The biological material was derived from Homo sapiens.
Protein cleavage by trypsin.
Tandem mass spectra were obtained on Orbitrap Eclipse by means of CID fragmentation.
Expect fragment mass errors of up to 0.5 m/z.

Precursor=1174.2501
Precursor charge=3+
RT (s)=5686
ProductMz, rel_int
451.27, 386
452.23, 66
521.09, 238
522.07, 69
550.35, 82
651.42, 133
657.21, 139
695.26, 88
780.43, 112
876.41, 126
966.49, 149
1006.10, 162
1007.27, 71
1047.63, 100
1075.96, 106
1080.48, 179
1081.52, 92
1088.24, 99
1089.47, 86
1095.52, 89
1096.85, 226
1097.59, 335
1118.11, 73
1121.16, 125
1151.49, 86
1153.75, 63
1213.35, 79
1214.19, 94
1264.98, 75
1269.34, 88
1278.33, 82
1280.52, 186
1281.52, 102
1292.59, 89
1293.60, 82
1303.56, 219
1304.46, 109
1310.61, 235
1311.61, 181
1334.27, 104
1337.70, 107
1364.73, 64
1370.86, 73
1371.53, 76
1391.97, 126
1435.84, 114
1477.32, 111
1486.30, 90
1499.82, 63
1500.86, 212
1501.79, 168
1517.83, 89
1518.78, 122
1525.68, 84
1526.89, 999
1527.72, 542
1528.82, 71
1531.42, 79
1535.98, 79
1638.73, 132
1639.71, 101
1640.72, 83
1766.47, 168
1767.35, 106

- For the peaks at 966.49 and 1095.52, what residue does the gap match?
  Here the gap is 129.03, a match for glutamate (E) with its residue mass of 129.04.

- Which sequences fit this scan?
  [TMTpro]-VDDLEGFAEGGMIDQETVNTEWETVK[TMTpro]
How sure: confident, 99%

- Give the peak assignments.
  b25-18^2+ 1526.89, y1 451.27, y8 1310.61, b9 1280.52, y8 13C 1311.61, b7 1080.48, b16^2+ 1006.10, y5 966.49, y3 651.42, b13 1638.73, b5 876.41, y17^2+ 1121.16, b23^2+ 1435.84, y4 780.43, b24-18^2+ 1477.32, b10 1337.70, b9 13C 1281.52, b17-18^2+ 1047.63, b7 13C 1081.52, b24^2+ 1486.30, y6 1095.52, y8-18 1292.59, b8 1151.49, b12 1525.68, b21^2+ 1278.33, y2 550.35, b20^2+ 1213.35, b25^2+ 1535.98, b22^2+ 1371.53, y1 13C 452.23